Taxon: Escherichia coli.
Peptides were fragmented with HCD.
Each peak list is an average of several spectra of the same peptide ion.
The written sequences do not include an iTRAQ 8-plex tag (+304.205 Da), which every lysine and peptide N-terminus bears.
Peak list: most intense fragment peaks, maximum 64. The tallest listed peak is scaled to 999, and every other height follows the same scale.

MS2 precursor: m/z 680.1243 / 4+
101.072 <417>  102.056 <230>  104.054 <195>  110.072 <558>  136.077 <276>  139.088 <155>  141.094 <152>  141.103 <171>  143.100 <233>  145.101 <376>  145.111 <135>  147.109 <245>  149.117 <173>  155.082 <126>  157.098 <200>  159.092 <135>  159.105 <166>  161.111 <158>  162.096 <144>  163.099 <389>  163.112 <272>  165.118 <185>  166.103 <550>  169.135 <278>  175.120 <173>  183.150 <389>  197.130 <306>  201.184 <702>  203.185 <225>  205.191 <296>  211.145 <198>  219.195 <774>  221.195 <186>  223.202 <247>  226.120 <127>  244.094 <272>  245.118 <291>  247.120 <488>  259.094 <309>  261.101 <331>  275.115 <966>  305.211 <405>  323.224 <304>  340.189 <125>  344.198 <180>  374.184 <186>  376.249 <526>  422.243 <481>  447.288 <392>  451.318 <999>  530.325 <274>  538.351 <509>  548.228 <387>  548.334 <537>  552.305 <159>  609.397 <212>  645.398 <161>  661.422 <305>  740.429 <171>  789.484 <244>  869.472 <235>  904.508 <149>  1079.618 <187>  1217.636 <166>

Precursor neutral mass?
Taking the proton mass 1.00728 off the m/z and then multiplying by 4 gives 2716.468 Da.

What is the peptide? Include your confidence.
AATLQDQAGGPPLNPIEMASK, 99%

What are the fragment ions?
101.072 [immonium Q], 102.056 [immonium E], 104.054 [immonium M], 305.211 [cleaved tag], 340.189 [int PIE], 376.249 [b1], 422.243 [int PPLN], 447.288 [b2], 451.318 [y1], 530.325 [b3-H2O], 538.351 [y2], 548.334 [b3], 609.397 [y3], 661.422 [b4], 740.429 [y4], 789.484 [b5], 869.472 [y5], 904.508 [b6], 1079.618 [y7], 1217.636 [b10]

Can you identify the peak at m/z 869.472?
At m/z 869.472: y5, corresponding to the last 5 residues (EMASK), charge 1+.

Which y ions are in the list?
y1, y2, y3, y4, y5 and y7.